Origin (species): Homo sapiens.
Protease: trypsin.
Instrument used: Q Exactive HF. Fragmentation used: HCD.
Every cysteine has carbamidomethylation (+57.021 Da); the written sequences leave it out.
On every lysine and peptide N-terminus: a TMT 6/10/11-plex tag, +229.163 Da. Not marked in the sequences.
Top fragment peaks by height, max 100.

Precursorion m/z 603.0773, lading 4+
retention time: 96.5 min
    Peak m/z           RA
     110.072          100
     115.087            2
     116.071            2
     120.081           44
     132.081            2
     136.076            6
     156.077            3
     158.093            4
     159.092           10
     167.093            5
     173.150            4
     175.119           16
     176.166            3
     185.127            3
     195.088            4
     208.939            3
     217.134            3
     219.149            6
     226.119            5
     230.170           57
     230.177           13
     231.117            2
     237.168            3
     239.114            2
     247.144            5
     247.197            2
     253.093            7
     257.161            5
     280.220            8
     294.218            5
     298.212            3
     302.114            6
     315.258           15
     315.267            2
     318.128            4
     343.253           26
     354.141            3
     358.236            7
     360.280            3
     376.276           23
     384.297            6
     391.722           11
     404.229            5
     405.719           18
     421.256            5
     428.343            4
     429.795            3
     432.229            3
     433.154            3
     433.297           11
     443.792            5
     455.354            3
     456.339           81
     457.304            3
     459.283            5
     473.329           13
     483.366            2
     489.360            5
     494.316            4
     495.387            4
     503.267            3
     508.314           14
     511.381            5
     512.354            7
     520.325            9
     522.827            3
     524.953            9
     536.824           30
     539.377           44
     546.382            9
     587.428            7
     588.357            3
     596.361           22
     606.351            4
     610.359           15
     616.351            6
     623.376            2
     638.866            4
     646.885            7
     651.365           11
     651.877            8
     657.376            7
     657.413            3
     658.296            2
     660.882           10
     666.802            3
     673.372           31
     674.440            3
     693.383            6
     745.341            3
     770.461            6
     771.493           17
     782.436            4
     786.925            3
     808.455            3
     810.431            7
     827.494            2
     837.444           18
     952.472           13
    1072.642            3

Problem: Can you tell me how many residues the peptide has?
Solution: Number of residues: 16.

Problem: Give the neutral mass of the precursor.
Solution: Computed: 2408.280 Da. Method: (m/z − 1.00728) × 4.

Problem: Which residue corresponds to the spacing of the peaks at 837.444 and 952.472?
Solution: The gap amounts to 115.028; the matching residue is aspartate (D) at residue mass 115.027.

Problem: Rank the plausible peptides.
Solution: KPTTEGFTHDWMVFVR
Estimated confidence: high

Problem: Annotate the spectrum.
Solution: 175.119 y1 +R, 421.256 y3 +FV, 520.325 y4 +V, 651.365 y5 +M, 837.444 y6 +W, 952.472 y7 +D, 587.428 b1 +K, 294.218 b1++, 443.792 b4++ +PTT, 508.314 b5++ +E, 1072.642 b6 +G, 536.824 b6++, 610.359 b7++ +F, 660.882 b8++ +T, 786.925 b10++ +HD, 524.953 b10+++, 158.093 y1-NH3, 257.161 y2-NH3, 404.229 y3-NH3, 651.877 b8-H2O++, 354.141 internal THD, 433.154 internal DWM, 110.072 imm H, 120.081 imm F, 159.092 imm W, 230.170 cleaved tag

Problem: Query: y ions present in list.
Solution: y1, y3, y4, y5, y6 and y7.

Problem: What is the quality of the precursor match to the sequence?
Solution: A theoretical m/z of 603.0752 puts the error at +3.5 ppm.

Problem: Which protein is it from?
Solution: Protein ENL (MLLT1, Q03111), residues 22 to 37.